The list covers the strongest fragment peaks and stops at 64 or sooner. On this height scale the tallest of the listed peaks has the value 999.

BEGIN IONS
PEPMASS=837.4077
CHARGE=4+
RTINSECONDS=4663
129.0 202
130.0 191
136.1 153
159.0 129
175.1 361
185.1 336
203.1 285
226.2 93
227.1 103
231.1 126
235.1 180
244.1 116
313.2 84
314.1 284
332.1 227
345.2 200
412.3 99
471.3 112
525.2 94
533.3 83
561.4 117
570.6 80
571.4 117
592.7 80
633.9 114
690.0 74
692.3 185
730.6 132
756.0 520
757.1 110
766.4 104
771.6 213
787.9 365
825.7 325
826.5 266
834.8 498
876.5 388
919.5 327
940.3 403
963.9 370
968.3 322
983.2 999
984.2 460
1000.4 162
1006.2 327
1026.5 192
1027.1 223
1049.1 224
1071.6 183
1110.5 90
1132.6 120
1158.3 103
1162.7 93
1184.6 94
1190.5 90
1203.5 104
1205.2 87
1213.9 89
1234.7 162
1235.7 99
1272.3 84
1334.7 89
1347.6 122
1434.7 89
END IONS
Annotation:
y1: 175.1
y3: 345.2
y6: 692.3
y9: 919.5
y14: 1434.7
y16²⁺: 834.8
y27³⁺: 968.3
y28³⁺: 1006.2
y29³⁺: 1049.1
b2: 203.1
b3: 332.1
y23-H2O²⁺: 1205.2
b2-H2O: 185.1
b3-H2O: 314.1
imm Y: 136.1
Putative IDs:
- TTELYSPQLGTKDEDPHTSDLVGGLMTDGLR	90%
Modified residues: none; Chemical formula: C142H228N38O53S; Theoretical neutral mass: 3345.6035 Da; Explained intensity: 30%; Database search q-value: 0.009

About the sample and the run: The origin of the sample is Mus musculus. Sample details: strain: Swiss; material: brain synaptic membrane fraction; time: postnatal day 15. Proteins were digested with trypsin. Fragmentation: HCD; instrument: Orbitrap Fusion. Fragments were measured at unit resolution, so match them within 0.5 m/z.